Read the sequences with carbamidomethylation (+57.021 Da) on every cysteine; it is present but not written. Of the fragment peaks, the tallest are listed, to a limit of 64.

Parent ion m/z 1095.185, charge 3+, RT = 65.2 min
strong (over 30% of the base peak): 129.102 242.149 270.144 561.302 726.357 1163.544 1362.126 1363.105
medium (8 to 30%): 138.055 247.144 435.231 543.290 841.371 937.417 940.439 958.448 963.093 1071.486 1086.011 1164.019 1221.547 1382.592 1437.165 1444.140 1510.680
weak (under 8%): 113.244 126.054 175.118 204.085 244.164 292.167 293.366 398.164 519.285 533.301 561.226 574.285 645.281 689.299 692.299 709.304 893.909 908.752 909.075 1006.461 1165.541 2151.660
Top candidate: (ac)-AGVKYPGQDPVDLDIYQSSHMVDYQPYR
Chance of being right: 90%
Mods: acetylation on the N-terminus
Chemical formula: C147H215N37O47S
Monoisotopic mass: 3282.5292 Da
Share of listed intensity explained: 57%
Backbone bonds with an ion: 12 of 27
Species: Homo sapiens
Precursor neutral mass: 3282.533 Da
Order taken from the database: A1-V3, K4-Y5, P6-D9, P10-D14, I15-Y16, S18-H20, Y24-Q25, P26-Y27
Fragment matches: y1 (175.118); a3 (242.149); b3 (270.144); int PGQD (398.164); y3 (435.231); b5-H2O (543.290); b5 (561.302); y5 (726.357); y6 (841.371); y14^2+ (893.909); y7 (940.439); b9 (958.448); y8 (1071.486); y19^2+ (1163.544); b21-NH3^2+ (1164.019); y23^2+ (1362.126); y11 (1382.592); y12 (1510.680)

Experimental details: Sample from Homo sapiens. Sample details: material: ejaculated spermatozoa. The proteins had been digested by trypsin. Ion dissociation was performed by HCD.